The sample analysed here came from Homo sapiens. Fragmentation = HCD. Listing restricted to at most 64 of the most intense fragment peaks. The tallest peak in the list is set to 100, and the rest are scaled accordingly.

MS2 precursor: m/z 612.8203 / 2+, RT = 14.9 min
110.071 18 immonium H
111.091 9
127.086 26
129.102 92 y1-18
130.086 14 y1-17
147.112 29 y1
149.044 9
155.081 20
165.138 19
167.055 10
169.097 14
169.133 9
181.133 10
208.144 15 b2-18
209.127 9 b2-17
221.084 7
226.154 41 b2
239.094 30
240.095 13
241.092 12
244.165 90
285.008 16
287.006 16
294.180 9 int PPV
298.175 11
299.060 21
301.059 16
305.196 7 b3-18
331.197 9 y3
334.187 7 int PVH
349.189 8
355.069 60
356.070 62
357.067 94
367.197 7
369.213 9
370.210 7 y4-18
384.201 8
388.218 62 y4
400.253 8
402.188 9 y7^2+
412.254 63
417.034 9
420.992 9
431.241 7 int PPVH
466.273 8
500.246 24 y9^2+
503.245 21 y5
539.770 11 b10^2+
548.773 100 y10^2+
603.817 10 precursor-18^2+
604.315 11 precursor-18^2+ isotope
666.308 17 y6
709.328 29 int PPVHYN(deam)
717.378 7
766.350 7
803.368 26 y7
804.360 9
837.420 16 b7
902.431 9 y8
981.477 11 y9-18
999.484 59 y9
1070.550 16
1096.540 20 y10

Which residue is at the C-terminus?
Lysine (K).

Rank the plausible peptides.
KPPVHYN(deam)GPSK
Posterior probability: 0.99

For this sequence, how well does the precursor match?
Referenced to the computed m/z of 612.8222, the error is -3.1 ppm.